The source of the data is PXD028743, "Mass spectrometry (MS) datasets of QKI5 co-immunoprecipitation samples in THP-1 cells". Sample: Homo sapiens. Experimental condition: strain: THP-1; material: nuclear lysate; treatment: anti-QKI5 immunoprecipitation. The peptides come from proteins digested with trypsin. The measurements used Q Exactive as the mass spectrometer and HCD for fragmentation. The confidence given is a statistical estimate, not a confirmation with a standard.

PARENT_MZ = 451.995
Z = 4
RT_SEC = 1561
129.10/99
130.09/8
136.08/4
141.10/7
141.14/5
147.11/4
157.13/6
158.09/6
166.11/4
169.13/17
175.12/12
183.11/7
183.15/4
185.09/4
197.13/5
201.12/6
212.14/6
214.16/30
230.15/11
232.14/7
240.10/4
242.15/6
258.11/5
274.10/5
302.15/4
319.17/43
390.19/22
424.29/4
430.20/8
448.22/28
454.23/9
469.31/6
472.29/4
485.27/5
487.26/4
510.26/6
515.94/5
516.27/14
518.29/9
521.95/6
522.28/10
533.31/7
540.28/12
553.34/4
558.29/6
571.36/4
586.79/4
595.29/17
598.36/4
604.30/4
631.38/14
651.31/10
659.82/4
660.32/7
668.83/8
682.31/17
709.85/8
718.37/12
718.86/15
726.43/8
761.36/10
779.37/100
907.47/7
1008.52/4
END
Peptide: (+57.02)-AIKVEQATKPSFESGR - likely, 70%
Measured neutral mass: 1803.951 Da
Fragment annotation: 158.09 y1-NH3, 175.12 y1, 185.09 internal PS, 212.14 internal TK-H2O, 214.16 a2, 230.15 internal TK, 232.14 y2, 240.10 internal EQ-H2O, 242.15 b2, 258.11 internal EQ, 274.10 internal ESG, 302.15 y3-NH3, 319.17 y3, 390.19 y7^2, 430.20 y4-H2O, 448.22 y4, 454.23 y8^2, 469.31 b4, 485.27 internal KVEQ, 521.95 y14^3, 522.28 y14^3 M+1, 540.28 y10^2, 595.29 y5, 598.36 b5, 604.30 y11^2, 659.82 y12-H2O^2, 660.32 y12-NH3^2, 668.83 y12^2, 682.31 y6, 709.85 y13-NH3^2, 718.37 y13^2, 718.86 y13^2 M+1, 761.36 y7-H2O, 779.37 y7, 907.47 y8, 1008.52 y9